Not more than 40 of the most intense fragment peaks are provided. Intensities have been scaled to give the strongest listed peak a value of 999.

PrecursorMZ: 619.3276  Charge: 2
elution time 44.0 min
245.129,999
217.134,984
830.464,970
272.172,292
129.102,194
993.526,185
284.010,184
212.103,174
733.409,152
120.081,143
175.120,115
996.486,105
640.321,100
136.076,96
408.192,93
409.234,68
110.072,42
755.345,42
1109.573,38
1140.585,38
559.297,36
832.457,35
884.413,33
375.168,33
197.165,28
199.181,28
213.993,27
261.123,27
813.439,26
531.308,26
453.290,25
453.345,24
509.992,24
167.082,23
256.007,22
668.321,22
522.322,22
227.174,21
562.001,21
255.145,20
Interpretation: PFYPNPLHPR [very strong, 99%]
Molecular formula: C60H84N16O13
Monoisotopic mass: 1236.6404 Da
Explained intensity: 82%
Protein: F-box only protein 7 (FBXO7, Q9Y3I1)
Protein positions: 423-432
Protein's organism: Homo sapiens
Observed mass: 1236.641 Da
Order not fixed by the main ion series: N5-P6
Matched peaks:
110.072,imm H
120.081,imm F
136.076,imm Y
175.120,y1
212.103,PN internal
217.134,a2
245.129,b2
255.145,y2-NH3
261.123,YP internal
272.172,y2
375.168,YPN internal
408.192,b3
409.234,y3
522.322,y4
559.297,PNPLH internal
733.409,y6
813.439,y7-NH3
830.464,y7
993.526,y8
1140.585,y9

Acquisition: In terms of species, the sample is from Homo sapiens. Fragmentation = HCD.